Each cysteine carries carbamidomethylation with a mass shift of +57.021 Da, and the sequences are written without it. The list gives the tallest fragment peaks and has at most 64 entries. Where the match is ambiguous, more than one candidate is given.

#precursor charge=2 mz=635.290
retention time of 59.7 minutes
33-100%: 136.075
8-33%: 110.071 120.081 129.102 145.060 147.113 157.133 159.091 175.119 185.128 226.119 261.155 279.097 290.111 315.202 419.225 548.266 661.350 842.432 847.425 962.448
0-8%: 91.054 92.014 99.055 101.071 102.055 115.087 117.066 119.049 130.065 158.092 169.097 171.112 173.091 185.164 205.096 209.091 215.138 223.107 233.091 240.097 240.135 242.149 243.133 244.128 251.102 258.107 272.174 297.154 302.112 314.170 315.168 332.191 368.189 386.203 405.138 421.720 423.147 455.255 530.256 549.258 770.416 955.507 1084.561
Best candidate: GSYDWLESANK (secure)
Modifications: none
Monoisotopic mass: 1268.5673 Da
Matched intensity: 63%
Backbone bonds with an ion: 9 of 10
Source protein: ABC transporter domain-containing protein (PANT1444_LOCUS2853, A0A7S0E382)
Protein's organism: Phaeocystis antarctica
Measured neutral mass: 1268.565 Da
Identified fragments: 147.11 y1 | 261.16 y2 | 332.19 y3 | 419.23 y4 | 548.27 y5 | 661.35 y6 | 847.43 y7 | 962.45 y8 | 145.06 b2 | 423.15 b4 | 129.10 y1-H2O | 244.13 y2-NH3 | 315.17 y3-NH3 | 530.26 y5-H2O | 290.11 b3-H2O | 405.14 b4-H2O | 117.07 a2 | 215.14 int LE-CO | 223.11 int SY-CO | 233.09 int SY-H2O | 243.13 int LE | 251.10 int SY | 279.10 int YD | 302.11 int DW | 102.06 immonium E | 136.08 immonium Y | 159.09 immonium W

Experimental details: Sample species: Phaeocystis antarctica. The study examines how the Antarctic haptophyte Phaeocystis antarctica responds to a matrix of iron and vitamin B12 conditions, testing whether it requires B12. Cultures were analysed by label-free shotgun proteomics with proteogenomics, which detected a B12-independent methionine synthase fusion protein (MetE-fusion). Digestion enzyme: trypsin. Acquisition instrument: Q Exactive.